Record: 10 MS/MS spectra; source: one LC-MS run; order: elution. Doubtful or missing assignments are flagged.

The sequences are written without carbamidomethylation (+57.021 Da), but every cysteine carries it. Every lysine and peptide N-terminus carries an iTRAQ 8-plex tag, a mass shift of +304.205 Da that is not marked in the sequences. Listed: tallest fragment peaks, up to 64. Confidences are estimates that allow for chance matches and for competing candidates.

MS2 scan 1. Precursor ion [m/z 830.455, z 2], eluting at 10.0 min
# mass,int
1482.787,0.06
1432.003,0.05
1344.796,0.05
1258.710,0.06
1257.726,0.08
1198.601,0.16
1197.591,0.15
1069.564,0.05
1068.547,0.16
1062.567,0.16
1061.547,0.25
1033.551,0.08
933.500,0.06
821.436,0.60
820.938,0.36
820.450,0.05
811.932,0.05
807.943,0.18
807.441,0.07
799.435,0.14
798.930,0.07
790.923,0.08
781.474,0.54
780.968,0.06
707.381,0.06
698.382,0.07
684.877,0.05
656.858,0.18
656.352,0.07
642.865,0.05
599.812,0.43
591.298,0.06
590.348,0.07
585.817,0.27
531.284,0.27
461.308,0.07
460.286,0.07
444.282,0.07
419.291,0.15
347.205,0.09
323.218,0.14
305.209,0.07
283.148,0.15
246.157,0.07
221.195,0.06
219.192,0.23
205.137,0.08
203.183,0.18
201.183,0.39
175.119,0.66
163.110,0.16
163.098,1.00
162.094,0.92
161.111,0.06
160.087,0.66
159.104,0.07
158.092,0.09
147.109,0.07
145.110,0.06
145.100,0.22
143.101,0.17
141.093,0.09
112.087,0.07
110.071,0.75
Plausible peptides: {"RENTQQHITAR picked at isotope +2": "99%"}
PTMs: only the fixed ones
Elemental formula: C61[13C]7H116N25[15N]O22
Cleavages seen: 8 of 10
Protein: Cathepsin G (CTSG, P08311)
Measured neutral mass: 1658.895 Da (M+2 peak)
Assignments: immonium H at 110.071 | immonium R-NH3 at 112.087 | y1-NH3 at 158.092 | y1 at 175.119 | y2 at 246.157 | intact tag at 305.209 | y3 at 347.205 | y4 at 460.286 | b1 at 461.308 | b6^2 at 531.284 | b2 at 590.348 | b7-NH3^2 at 591.298 | b7^2 at 599.812 | b8^2 at 656.352 | b8^2+i at 656.858 | y6-H2O at 707.381 | prec-H2O^2 at 820.450 | prec-NH3^2 at 820.938 | prec-NH3^2+i at 821.436 | b5 at 933.500 | b6 at 1061.547 | y9 at 1068.547 | y10 at 1197.591 | b7 at 1198.601

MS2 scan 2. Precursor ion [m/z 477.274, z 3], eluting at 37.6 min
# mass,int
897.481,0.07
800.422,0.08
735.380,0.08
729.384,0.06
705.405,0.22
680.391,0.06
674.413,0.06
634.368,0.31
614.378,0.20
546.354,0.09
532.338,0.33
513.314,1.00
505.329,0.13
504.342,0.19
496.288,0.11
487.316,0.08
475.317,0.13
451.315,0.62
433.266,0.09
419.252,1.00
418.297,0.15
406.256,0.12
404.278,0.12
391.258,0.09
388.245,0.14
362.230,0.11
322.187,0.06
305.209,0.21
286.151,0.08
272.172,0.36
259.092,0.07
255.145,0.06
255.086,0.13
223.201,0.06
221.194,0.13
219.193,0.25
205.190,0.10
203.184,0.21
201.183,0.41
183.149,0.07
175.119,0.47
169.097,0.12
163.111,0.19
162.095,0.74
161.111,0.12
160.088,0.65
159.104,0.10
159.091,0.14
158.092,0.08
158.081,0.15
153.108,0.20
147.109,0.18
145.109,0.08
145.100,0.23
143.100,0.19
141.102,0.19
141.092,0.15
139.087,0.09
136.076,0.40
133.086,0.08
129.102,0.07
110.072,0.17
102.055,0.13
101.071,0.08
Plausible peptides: {"NLPATDPLQR picked at isotope +1": "99%"}
PTMs: only the fixed ones
Elemental formula: C55[13C]7H105N18[15N]O19
Cleavages seen: 6 of 9
Protein: Extracellular matrix protein 1 (ECM1, Q16610)
Measured neutral mass: 1428.800 Da (M+1 peak)
Assignments: immonium Q at 101.071 | y1-NH3 at 158.092 | y1 at 175.119 | y2-NH3 at 286.151 | intact tag at 305.209 | a1 at 391.258 | b1 at 419.252 | y4-NH3 at 496.288 | a2 at 504.342 | y4 at 513.314 | b2 at 532.338 | y6 at 729.384 | y7 at 800.422 | y8 at 897.481

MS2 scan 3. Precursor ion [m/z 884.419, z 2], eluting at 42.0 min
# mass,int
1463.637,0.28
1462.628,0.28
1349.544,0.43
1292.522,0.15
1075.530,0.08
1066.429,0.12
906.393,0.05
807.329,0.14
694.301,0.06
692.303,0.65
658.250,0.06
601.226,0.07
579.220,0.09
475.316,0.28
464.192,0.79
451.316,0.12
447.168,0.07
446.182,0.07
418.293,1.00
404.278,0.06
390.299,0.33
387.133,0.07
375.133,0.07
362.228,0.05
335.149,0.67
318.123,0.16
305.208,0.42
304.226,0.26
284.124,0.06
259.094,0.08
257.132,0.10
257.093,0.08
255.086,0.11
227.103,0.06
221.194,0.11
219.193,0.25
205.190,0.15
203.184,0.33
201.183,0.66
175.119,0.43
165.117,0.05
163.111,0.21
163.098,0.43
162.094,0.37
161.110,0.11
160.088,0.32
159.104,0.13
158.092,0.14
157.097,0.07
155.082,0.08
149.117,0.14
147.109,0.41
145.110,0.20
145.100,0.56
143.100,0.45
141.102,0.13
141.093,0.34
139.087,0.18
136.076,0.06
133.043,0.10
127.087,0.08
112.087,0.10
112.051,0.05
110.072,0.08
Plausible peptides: {"IGPECVDIDECR picked at isotope +1": "99%"}
PTMs: only the fixed ones
Elemental formula: C65[13C]7H119N20[15N]O26S2
Cleavages seen: 10 of 11
Protein: EGF-containing fibulin-like extracellular matrix protein 2 (EFEMP2, O95967)
Measured neutral mass: 1766.823 Da (M+1 peak)
Assignments: immonium R-NH3 at 112.087 | GP-CO internal at 127.087 | immonium C(cam) at 133.043 | GP internal at 155.082 | y1-NH3 at 158.092 | y1 at 175.119 | PE internal at 227.103 | GPE internal at 284.124 | y2-NH3 at 318.123 | y2 at 335.149 | CVD internal at 375.133 | PEC internal at 387.133 | a1 at 390.299 | b1 at 418.293 | y3-H2O at 446.182 | y3-NH3 at 447.168 | y3 at 464.192 | b2 at 475.316 | y4 at 579.220 | PECVD internal at 601.226 | y5 at 692.303 | y6 at 807.329 | y7 at 906.393 | y8 at 1066.429 | b7 at 1075.530 | y10 at 1292.522 | y11 at 1349.544

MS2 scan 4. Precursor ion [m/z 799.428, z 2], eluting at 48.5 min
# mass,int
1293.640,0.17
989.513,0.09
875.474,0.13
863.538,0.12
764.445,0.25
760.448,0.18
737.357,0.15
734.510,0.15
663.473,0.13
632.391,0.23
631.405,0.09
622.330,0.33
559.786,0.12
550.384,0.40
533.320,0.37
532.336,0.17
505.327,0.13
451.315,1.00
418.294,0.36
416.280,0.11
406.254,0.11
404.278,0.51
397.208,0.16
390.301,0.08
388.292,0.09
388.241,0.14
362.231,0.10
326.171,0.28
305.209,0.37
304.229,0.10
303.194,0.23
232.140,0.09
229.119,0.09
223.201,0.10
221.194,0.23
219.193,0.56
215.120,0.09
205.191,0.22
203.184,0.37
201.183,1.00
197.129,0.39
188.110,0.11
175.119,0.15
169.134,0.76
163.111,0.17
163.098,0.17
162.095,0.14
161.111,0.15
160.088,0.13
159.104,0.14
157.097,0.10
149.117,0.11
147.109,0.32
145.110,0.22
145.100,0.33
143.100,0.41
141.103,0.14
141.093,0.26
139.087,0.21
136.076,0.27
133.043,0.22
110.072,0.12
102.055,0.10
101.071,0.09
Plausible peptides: {"TVQLDDYLNGR": "75%"}
Measured neutral mass: 1596.841 Da
Assignments: immonium Q at 101.071 | immonium Y at 136.076 | y1 at 175.119 | y2 at 232.140 | b1 at 406.254 | b2 at 505.327 | y5 at 622.330 | y6 at 737.357

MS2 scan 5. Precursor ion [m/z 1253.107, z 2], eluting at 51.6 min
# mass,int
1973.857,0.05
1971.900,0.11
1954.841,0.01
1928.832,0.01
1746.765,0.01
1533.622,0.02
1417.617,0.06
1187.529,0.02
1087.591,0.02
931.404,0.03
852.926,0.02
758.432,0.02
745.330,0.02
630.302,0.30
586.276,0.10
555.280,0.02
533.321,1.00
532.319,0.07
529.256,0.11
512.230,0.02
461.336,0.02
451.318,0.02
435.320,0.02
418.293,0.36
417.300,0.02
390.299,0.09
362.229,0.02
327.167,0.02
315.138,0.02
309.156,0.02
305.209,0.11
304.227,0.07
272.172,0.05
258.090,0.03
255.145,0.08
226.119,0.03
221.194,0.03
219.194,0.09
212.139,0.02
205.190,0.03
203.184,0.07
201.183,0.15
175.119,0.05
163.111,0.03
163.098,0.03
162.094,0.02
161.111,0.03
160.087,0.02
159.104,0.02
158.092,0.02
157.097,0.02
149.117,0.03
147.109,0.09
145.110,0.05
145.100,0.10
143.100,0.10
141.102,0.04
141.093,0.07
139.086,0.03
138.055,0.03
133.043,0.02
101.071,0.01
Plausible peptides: {"LDPQTLDTEQQWDTPCPR picked at isotope +1": "99%"}
PTMs: only the fixed ones
Elemental formula: C100[13C]7H166N29[15N]O37S
Cleavages seen: 11 of 17
Protein: Olfactomedin-like protein 3 (OLFML3, Q9NRN5)
Measured neutral mass: 2504.199 Da (M+1 peak)
Assignments: immonium Q at 101.071 | immonium C(cam) at 133.043 | y1-NH3 at 158.092 | y1 at 175.119 | PQ internal at 226.119 | y2-NH3 at 255.145 | PC internal at 258.090 | y2 at 272.172 | PQT-H2O internal at 309.156 | PQT internal at 327.167 | a1 at 390.299 | b1 at 418.293 | y4-NH3 at 512.230 | y4 at 529.256 | b2 at 533.321 | PQTLD internal at 555.280 | y5 at 630.302 | y6 at 745.330 | b4 at 758.432 | y7 at 931.404 | b7 at 1087.591 | y9 at 1187.529 | y11 at 1417.617 | y14 at 1746.765 | y16-NH3 at 1954.841 | y16 at 1971.900

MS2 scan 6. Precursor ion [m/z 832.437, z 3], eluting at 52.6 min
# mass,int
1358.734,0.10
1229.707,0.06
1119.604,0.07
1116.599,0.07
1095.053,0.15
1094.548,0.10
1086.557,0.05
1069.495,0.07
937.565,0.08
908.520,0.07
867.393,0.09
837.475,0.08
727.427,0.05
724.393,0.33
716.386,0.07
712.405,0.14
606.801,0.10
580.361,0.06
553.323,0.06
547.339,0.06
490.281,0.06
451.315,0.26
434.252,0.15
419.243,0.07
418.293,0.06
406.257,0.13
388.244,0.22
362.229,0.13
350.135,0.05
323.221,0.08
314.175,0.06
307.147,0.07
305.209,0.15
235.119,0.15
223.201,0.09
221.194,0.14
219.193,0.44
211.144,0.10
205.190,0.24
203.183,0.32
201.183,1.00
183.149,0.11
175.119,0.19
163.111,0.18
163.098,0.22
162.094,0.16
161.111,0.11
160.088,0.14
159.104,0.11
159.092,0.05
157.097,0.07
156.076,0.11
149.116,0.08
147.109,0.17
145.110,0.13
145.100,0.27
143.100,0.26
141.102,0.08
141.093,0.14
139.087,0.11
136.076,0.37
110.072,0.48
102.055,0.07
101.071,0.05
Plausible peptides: {"TFGSGEADCGLRPLFEK picked at isotope +3": "85%"}
PTMs: only the fixed ones
Elemental formula: C96[13C]14H174N28[15N]2O33S
Cleavages seen: 8 of 16
Protein: Prothrombin (F2, P00734)
Measured neutral mass: 2494.289 Da (M+3 peak)
Assignments: immonium E at 102.055 | b1 at 406.257 | y1 at 451.315 | y6^2 at 547.339 | b2 at 553.323 | y2 at 580.361 | y9^2 at 712.405 | y3 at 727.427 | y5 at 937.565 | b8 at 1069.495

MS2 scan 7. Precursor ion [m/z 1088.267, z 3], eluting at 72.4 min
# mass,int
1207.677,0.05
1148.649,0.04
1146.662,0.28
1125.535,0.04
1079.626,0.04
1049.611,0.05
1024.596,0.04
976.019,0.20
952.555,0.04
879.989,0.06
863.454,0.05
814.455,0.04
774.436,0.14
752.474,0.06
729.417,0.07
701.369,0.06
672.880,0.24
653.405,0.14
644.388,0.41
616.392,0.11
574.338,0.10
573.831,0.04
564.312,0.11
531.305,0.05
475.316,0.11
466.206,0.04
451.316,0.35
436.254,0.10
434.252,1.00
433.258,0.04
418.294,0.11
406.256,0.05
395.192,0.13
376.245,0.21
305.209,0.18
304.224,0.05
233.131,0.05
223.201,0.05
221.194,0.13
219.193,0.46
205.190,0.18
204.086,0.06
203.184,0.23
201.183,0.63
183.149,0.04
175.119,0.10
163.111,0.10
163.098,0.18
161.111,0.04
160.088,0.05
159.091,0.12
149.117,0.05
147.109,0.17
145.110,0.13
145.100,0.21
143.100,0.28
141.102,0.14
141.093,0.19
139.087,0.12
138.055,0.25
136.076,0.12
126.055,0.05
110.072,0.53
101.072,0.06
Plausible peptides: {"EPLPPIQQHIWNMLNPPAEVTTK picked at isotope +1": "90%"}
PTMs: only the fixed ones
Elemental formula: C135[13C]14H237N37[15N]2O40S
Cleavages seen: 13 of 22
Protein: X-ray repair cross-complementing protein 5 (XRCC5, P13010)
Measured neutral mass: 3261.779 Da (M+1 peak)
Assignments: immonium Q at 101.072 | immonium H at 110.072 | immonium W at 159.091 | intact tag at 305.209 | PPAE internal at 395.192 | a1 at 406.256 | b1 at 434.252 | PPIQ internal at 436.254 | y1 at 451.316 | b2 at 531.305 | PPIQQ internal at 564.312 | y8^2 at 573.831 | y8^2+i at 574.338 | a3 at 616.392 | b3 at 644.388 | y3 at 653.405 | b9^2 at 672.880 | PPIQQH internal at 701.369 | b10^2 at 729.417 | y4 at 752.474 | y6 at 952.555 | y7 at 1049.611 | b7 at 1079.626 | y8 at 1146.662 | b8 at 1207.677

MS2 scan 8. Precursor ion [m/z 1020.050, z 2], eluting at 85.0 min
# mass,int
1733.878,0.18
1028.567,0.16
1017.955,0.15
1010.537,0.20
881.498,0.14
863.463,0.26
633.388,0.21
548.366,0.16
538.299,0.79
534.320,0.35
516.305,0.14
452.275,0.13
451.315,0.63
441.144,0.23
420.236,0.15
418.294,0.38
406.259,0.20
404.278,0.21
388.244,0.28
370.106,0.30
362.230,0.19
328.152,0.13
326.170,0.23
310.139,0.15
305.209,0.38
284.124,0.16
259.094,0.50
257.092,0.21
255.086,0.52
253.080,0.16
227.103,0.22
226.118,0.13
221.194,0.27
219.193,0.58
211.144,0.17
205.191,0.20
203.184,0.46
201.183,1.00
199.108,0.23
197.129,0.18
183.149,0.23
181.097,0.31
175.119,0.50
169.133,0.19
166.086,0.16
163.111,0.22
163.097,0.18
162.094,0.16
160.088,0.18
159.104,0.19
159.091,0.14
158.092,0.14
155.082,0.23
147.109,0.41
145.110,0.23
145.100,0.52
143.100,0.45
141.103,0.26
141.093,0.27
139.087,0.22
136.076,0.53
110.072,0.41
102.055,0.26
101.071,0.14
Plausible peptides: {"TQVTFFFPLDLSYR picked at isotope +1": "99%"}
PTMs: only the fixed ones
Elemental formula: C91[13C]7H144N21[15N]O25
Cleavages seen: 8 of 13
Protein: Integrin alpha-M (ITGAM, P11215)
Measured neutral mass: 2038.085 Da (M+1 peak)
Assignments: immonium Q at 101.071 | immonium Y at 136.076 | y1-NH3 at 158.092 | y1 at 175.119 | PLD internal at 326.170 | b1 at 406.259 | b2-H2O at 516.305 | b2 at 534.320 | y4 at 538.299 | b3 at 633.388 | y7 at 863.463 | b5 at 881.498 | y8 at 1010.537 | b6 at 1028.567

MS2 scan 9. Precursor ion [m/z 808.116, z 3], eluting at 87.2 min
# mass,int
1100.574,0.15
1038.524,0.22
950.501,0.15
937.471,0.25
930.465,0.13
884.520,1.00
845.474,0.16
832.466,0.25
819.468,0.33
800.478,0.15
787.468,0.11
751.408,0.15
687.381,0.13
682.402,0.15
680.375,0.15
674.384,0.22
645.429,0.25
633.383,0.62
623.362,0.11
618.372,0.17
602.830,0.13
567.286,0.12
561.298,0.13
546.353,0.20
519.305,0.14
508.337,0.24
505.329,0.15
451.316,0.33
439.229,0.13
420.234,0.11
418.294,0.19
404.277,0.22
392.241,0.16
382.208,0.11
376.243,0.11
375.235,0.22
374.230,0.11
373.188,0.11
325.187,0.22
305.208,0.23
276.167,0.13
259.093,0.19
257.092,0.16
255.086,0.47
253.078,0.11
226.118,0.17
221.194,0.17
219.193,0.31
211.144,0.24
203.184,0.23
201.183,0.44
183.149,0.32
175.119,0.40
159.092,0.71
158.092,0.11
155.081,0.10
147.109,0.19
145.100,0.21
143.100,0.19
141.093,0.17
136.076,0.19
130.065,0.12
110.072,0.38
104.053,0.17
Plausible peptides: {"ALGVPSSPYTWLTVEVLER picked at isotope +1": "45%"}
Measured neutral mass: 2421.326 Da (M+1 peak)
Assignments: immonium Y at 136.076 | y1-NH3 at 158.092 | immonium W at 159.092 | y1 at 175.119 | b1 at 376.243 | b3 at 546.353 | b4 at 645.429 | y7 at 845.474

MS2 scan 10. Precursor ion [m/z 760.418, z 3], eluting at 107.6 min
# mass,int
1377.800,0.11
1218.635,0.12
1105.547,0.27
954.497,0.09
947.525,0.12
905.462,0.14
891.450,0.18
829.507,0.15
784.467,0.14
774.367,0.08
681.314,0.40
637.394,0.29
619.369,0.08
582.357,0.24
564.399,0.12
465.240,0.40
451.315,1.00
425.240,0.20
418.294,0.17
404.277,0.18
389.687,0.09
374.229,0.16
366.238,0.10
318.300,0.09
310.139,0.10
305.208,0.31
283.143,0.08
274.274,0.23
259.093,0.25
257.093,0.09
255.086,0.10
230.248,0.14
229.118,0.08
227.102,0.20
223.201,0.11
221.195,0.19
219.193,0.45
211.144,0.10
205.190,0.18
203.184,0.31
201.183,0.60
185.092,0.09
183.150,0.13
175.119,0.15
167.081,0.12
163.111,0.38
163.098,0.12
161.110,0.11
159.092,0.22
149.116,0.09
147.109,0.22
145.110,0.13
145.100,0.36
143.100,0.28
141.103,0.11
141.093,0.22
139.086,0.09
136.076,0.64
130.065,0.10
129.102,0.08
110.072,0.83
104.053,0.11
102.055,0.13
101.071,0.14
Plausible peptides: {"CSEPLVDLIYFWK picked at isotope +1": "99%"}
PTMs: only the fixed ones
Elemental formula: C94[13C]14H164N22[15N]2O27S
Cleavages seen: 9 of 12
Protein: LIM and cysteine-rich domains protein 1 (LMCD1, Q9NZU5)
Measured neutral mass: 2278.232 Da (M+1 peak)
Assignments: immonium E at 102.055 | immonium Y at 136.076 | immonium W at 159.092 | intact tag at 305.208 | PLVD internal at 425.240 | y1 at 451.315 | b1 at 465.240 | y2 at 637.394 | b3 at 681.314 | y3 at 784.467 | b5 at 891.450 | y4 at 947.525 | b7 at 1105.547 | b8 at 1218.635

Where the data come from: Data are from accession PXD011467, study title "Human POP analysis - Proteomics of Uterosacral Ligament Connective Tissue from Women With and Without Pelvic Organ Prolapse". The sample originates from Homo sapiens. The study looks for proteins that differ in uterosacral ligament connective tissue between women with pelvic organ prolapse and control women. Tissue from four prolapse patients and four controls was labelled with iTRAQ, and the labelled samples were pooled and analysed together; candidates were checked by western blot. Conditions of this sample: material: uterosacral ligament connective tissue. The protease used was trypsin. Data acquired on Q Exactive.